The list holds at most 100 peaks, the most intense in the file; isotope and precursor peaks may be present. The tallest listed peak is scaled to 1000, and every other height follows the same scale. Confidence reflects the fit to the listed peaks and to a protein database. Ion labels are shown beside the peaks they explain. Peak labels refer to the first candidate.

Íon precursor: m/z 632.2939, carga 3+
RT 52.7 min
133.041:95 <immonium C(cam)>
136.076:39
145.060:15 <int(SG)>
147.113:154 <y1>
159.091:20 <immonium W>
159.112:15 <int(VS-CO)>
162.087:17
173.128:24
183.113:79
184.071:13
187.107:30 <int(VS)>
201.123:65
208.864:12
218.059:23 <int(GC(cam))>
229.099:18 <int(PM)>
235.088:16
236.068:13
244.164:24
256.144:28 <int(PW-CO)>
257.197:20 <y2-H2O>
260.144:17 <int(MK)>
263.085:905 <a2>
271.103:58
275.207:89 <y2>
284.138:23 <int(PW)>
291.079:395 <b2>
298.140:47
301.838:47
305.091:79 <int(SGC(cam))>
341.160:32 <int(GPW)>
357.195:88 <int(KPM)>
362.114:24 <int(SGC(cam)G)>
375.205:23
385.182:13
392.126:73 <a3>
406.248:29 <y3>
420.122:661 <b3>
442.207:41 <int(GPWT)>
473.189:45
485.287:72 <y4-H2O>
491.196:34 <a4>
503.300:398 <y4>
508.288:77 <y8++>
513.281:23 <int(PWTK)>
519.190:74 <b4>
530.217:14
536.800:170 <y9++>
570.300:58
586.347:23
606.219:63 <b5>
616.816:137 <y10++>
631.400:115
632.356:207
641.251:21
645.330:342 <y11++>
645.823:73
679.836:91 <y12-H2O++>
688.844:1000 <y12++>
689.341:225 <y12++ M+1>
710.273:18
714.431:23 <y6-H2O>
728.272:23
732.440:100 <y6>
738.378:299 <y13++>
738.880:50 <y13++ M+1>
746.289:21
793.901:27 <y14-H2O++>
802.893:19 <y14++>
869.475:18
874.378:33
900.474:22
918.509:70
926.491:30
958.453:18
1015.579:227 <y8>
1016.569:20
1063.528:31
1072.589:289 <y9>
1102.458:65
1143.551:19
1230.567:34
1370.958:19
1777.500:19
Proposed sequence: C(pyrocam)FEVSGC(cam)GPWTKPMKK
Est. probability: 0.75
Precursor neutral mass: 1893.860 Da

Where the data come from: The sample was prepared from Sordaria macrospora. Recorded for this sample: strain: R19027 (wild type); genotype: wild type; genome: PRJNA391581; material: mycelium; time: 7 days; medium: BMM liquid medium; method: trypsin digestion, pH 8. The digest was prepared with trypsin.